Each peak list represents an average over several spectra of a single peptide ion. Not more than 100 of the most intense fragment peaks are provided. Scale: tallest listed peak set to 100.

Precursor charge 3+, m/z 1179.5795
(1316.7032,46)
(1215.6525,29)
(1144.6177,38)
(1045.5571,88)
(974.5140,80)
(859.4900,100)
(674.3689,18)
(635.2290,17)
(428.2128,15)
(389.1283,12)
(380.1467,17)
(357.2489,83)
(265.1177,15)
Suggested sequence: TYDSADLN(+0.98)GGNLQTGLTAGGEALTAVAN(+0.98)GKTTDPLK (75%); else TYDSADLNGGN(+0.98)LQTGLTAGGEALTAVAN(+0.98)GKTTDPLK (15%)
Source protein: Flagellin (fliC, P04949); Residues: 377-412
Peak annotations for the first candidate: 265.12: b(2)+; 357.25: y(3)+; 380.15: b(3)+; 389.13: internal-DSAD; 635.23: b(6)-H2O+; 674.37: y(6)+; 859.49: y(8)+; 974.51: y(9)+; 1045.56: y(10)+; 1144.62: y(11)+; 1215.65: y(12)+; 1316.70: y(13)+

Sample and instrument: Source organism: Escherichia coli. These are HCD spectra.